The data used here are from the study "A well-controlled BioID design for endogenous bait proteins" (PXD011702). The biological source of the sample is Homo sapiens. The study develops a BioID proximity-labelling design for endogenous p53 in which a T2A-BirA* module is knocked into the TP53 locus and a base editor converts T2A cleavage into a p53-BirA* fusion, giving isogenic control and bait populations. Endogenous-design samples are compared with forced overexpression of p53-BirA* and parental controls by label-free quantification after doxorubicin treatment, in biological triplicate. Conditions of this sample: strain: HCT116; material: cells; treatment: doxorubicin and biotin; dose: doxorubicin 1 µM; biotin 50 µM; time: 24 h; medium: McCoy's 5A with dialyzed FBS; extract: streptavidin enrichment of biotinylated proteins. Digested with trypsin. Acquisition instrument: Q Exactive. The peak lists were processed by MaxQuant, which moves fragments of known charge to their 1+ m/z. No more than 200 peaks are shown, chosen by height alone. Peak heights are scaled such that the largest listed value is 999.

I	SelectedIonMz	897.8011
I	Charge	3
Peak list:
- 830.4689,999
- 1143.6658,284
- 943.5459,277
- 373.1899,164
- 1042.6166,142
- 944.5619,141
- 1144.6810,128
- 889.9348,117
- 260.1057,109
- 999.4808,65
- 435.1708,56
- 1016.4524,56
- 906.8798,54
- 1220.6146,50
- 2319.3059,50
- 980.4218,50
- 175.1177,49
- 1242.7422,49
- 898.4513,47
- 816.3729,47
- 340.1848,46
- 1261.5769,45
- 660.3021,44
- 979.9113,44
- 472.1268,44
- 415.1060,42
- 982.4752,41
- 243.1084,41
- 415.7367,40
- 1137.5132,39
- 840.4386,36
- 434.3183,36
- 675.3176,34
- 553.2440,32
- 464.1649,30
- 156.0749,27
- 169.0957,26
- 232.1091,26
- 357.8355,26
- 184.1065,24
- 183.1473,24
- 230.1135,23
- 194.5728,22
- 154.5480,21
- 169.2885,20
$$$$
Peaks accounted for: y1+ +R (175.1177) | y8+ (830.4689) | y8++ (415.7367) | y9+ +I (943.5459) | y10+ +V (1042.6166) | y11+ +T (1143.6658) | y12+ +V (1242.7422) | b2+ +QM (260.1057) | b3+ +L (373.1899) | b12+ (1261.5769) | b8-H2O+ (840.4386) | a2+ (232.1091) | PA internal (169.0957) | QGG internal (243.1084)
Best match: QMLPSSITMSQGGMVTVIPATVVTSR - strong, 90%
Theoretical neutral mass: 2690.3805 Da
Mass error: +0.3 ppm
Share of listed intensity explained: 61%
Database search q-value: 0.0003
From protein: TOX high mobility group box family member 4 (TOX4, O94842)
Organism: Homo sapiens
Measured neutral mass: 2690.381 Da